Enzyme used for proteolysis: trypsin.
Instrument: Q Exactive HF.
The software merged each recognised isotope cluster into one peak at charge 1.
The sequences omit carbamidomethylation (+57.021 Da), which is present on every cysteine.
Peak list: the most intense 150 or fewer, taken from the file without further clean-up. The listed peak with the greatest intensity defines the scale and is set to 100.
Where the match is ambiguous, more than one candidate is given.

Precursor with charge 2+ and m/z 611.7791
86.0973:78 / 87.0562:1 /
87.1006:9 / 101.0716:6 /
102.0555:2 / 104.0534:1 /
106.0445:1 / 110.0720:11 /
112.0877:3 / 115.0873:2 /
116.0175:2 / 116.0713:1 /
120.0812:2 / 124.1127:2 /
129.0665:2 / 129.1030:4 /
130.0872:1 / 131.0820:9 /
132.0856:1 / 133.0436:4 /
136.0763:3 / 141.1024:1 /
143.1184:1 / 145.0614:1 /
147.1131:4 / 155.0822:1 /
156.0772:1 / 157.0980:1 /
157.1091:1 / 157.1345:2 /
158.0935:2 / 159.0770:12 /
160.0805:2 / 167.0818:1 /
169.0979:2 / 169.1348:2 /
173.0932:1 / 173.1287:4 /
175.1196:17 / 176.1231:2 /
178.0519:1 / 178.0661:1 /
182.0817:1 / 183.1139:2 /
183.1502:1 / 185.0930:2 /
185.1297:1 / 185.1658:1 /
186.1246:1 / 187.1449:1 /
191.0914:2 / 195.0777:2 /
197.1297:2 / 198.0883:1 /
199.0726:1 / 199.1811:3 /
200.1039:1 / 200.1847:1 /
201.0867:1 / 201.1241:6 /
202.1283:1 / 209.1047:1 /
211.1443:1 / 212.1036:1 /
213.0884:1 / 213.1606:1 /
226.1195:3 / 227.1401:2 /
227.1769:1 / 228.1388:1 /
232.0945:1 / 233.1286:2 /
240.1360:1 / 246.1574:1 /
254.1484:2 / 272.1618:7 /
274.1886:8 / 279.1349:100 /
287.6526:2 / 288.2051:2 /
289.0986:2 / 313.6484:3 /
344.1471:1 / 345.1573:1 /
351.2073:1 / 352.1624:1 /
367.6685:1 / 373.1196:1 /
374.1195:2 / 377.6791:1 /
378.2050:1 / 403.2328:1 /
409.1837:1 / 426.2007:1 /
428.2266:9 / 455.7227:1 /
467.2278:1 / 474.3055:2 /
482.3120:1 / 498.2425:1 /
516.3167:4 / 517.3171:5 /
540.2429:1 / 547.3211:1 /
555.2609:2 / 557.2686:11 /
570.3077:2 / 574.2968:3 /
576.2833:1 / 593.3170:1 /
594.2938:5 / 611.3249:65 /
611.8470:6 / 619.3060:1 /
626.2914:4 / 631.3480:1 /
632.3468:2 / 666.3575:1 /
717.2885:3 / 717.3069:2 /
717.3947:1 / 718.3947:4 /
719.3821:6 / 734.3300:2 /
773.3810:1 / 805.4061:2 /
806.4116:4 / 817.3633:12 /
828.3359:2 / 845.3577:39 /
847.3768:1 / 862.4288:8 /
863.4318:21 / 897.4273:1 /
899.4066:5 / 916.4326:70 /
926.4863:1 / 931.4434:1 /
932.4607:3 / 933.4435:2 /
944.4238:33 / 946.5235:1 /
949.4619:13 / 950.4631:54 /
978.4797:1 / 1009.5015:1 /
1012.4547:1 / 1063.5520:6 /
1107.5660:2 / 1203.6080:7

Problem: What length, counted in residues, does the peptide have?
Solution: The peptide is 10 residues long.

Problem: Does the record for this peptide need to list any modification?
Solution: Nope.

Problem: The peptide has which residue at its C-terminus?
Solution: Tyrosine, written Y.

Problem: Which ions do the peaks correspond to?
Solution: 182.0817 y1; 279.1349 y2; 378.2050 y3; 428.2266 b4; 557.2686 b5; 717.3069 b6; 845.3577 b7; 944.4238 b8; 540.2429 b5-NH3; 828.3359 b7-NH3; 817.3633 a7; 916.4326 a8; 101.0716 Q immonium; 102.0555 E immonium; 112.0877 R-NH3 immonium; 133.0436 C(cam) immonium; 136.0763 Y immonium

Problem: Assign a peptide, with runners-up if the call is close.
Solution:
- RVGDECQVPY	high

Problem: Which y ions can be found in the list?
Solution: y1, y2 and y3.

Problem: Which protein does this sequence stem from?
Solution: PRC-barrel domain protein (SRIMR7_11620, A0ABY3YY85), residues 64 to 73.

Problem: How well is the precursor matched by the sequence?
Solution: Calculation gives m/z 611.7797, hence an error of -1.0 ppm.